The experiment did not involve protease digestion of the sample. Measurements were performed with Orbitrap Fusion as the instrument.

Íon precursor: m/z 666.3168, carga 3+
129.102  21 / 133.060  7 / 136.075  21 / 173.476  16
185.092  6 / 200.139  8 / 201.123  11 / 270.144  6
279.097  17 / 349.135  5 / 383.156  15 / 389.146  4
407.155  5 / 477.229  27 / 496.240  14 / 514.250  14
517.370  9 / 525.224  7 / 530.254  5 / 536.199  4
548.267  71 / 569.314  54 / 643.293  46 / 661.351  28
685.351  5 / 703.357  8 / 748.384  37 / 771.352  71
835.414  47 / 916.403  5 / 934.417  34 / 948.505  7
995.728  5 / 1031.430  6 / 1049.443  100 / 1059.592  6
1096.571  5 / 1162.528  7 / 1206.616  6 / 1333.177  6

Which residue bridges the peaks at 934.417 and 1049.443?
gap=115.026; residue=aspartate (D); residue mass=115.027

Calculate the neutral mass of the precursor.
Neutral mass = 3 × (m/z − 1.00728) = 1995.929 Da.

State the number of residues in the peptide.
Number of residues: 19.

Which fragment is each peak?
[(133.060, "y2"), (349.135, "y4"), (477.229, "y5"), (548.267, "y6"), (661.351, "y7"), (748.384, "y8"), (835.414, "y9"), (948.505, "y10"), (514.250, "b5"), (643.293, "b6"), (771.352, "b7"), (934.417, "b8"), (1049.443, "b9"), (1162.528, "b10"), (530.254, "y6-H2O"), (383.156, "b4-H2O"), (496.240, "b5-H2O"), (916.403, "b8-H2O"), (1031.430, "b9-H2O"), (185.092, "a2"), (200.139, "internal-AK"), (201.123, "internal-LS"), (279.097, "internal-YD"), (407.155, "internal-QYD"), (536.199, "internal-EQYD"), (136.075, "imm(Y)")]

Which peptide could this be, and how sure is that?
DPSTLEQYDLSSLAKSEGG [near certain]

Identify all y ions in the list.
y2, y4, y5, y6, y7, y8, y9 and y10.

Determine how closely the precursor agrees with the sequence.
Using the theoretical m/z of 666.3164, one obtains an error of +0.6 ppm.

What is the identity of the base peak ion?
The identity of the m/z 1049.443 peak is b9: the first 9 residues (DPSTLEQYD), charge 1+.